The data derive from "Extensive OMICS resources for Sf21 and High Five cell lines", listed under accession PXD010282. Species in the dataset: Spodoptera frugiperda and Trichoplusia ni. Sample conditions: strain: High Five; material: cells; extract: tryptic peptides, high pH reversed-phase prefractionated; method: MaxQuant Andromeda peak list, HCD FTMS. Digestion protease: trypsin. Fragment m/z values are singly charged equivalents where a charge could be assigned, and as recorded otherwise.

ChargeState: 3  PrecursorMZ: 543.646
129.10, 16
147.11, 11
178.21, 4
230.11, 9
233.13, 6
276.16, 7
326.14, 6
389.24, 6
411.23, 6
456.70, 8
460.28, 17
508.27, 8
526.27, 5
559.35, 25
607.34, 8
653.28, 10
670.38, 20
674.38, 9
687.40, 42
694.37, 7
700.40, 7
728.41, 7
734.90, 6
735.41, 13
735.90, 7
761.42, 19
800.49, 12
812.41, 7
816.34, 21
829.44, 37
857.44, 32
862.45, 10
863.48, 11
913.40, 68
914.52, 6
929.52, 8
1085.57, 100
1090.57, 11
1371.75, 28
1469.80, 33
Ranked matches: {"KKVESQEIQVALEK": 0.99}
Calculated monoisotopic mass: 1627.9145 Da
Backbone bonds with an ion: 9 of 13
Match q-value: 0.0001
Measured neutral mass: 1627.916 Da
Ions assigned: b2^2 = 129.10 | y1 = 147.11 | y2 = 276.16 | y3 = 389.24 | y4 = 460.28 | y5 = 559.35 | y6-17 = 670.38 | y6 = 687.40 | b6 = 700.40 | y7 = 800.49 | b7-17 = 812.41 | b7 = 829.44 | y8 = 929.52